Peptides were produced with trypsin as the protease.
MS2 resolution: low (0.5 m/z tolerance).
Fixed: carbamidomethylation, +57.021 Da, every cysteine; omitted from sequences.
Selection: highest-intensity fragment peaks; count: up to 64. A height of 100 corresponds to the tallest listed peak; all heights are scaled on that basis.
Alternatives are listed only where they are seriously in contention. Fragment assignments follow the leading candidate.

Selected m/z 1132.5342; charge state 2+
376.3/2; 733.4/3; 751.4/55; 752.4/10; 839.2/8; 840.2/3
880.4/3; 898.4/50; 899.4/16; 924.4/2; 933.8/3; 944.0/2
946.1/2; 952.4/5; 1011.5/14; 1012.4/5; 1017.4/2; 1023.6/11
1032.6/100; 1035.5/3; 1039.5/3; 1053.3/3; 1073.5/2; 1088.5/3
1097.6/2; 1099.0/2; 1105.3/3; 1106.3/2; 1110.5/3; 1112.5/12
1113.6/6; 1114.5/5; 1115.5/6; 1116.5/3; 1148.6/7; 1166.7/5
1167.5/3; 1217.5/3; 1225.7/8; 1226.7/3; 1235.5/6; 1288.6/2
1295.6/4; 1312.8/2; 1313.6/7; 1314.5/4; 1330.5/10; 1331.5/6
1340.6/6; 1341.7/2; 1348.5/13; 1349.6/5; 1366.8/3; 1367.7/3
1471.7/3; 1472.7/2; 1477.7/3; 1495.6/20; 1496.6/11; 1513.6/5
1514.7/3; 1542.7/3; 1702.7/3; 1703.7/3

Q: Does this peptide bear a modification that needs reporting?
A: No modification to report.

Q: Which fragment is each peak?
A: 376.3 (y3) | 751.4 (y6) | 898.4 (y7) | 1011.5 (y8) | 1112.5 (y9) | 1225.7 (y10) | 1340.6 (y11) | 1471.7 (y12) | 1542.7 (y13) | 1702.7 (y14) | 1032.6 (y17(2+)) | 924.4 (b8) | 1039.5 (b9) | 1513.6 (b13) | 880.4 (y7-18) | 1023.6 (y17-18(2+)) | 1235.5 (b11-18) | 1348.5 (b12-18) | 1495.6 (b13-18) | 752.4 (y6+i) | 899.4 (y7+i) | 1012.4 (y8+i) | 1113.6 (y9+i) | 1226.7 (y10+i) | 1341.7 (y11+i) | 1349.6 (b12-18+i) | 1472.7 (y12+i) | 1496.6 (b13-18+i) | 1514.7 (b13+i) | 1703.7 (y14+i)

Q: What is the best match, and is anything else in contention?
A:
- TVPTYCAMDLTLFPYDTQK | 0.99

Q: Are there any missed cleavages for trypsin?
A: No missed sites.

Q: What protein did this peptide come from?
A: Neurotransmitter-gated ion-channel ligand-binding domain-containing protein (A0A8W8IUX9), residues 155 to 173; it is shared, with other genes numbering 3.